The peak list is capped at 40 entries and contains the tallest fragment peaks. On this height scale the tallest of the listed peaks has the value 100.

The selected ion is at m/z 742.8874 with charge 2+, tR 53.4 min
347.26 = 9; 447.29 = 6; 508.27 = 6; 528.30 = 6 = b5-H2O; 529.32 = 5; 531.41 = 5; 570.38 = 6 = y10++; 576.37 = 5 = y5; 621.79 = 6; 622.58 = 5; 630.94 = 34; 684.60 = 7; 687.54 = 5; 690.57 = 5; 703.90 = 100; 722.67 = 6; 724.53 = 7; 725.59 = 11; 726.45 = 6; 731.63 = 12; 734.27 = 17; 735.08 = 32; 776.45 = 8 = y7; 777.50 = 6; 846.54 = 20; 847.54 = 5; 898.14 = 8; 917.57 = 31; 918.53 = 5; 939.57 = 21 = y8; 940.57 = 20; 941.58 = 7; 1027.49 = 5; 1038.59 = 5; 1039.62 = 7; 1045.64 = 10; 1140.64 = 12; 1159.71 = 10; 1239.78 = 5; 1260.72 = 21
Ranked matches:
  ITMTVYSLETAQK (fairly high, 90%)
Mods: none
Molecular formula: C65H109N15O22S
Calculated monoisotopic mass: 1483.7592 Da
Mass error: +0.7 ppm
Observed mass: 1483.760 Da
Residues whose order the peaks leave open: I1-M3, T4-V5, S7-L8, E9-K13

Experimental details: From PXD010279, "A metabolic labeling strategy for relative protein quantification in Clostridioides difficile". Material from Clostridioides difficile 630 was analysed. Conditions of this sample: strain: 630Δerm; material: cells; extract: cytosolic protein fraction; medium: brain heart infusion (BHI) complex medium; time: late exponential phase; internal standard: 15N-labelled cells grown on 15N-CDCM. Proteins were digested with trypsin. Acquired on LTQ Orbitrap Velos with CID. Fragment masses are of low resolution, good to about 0.5 m/z.